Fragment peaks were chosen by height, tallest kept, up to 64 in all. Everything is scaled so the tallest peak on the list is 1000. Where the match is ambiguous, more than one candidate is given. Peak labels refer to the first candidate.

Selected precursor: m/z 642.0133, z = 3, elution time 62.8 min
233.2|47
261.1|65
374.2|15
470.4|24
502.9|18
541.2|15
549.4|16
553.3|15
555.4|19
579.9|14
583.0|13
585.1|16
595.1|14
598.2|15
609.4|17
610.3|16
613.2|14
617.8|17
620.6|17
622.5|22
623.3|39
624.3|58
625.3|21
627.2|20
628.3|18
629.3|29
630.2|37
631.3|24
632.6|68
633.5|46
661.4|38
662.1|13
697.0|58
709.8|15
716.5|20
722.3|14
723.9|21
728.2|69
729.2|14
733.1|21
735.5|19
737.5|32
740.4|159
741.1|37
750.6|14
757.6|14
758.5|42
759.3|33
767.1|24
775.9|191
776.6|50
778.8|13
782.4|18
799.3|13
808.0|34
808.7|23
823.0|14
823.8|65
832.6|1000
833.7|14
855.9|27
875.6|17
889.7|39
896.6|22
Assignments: 661.4 -> y11 2+ | 697.0 -> y12 2+ | 740.4 -> y13 2+ | 775.9 -> y14 2+ | 832.6 -> y15 2+ | 261.1 -> b2 | 233.2 -> a2
Call: FILASAYTTHPGEYLLK [0.99]
Mods: none; Formula: C92H138N20O25; Theoretical neutral mass: 1923.0142 Da; Precursor error: +2.0 ppm; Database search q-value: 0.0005; Observed mass: 1923.018 Da; Order taken from the database: F1-I2, Y7-K17

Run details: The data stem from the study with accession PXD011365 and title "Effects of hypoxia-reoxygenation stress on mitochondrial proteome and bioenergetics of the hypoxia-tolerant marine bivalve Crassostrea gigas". The sample was sourced from Magallana gigas. The sample: material: gill mitochondria. Protein cleavage by trypsin. Fragmentation was carried out by CID. Fragment masses are of low resolution, good to about 0.5 m/z.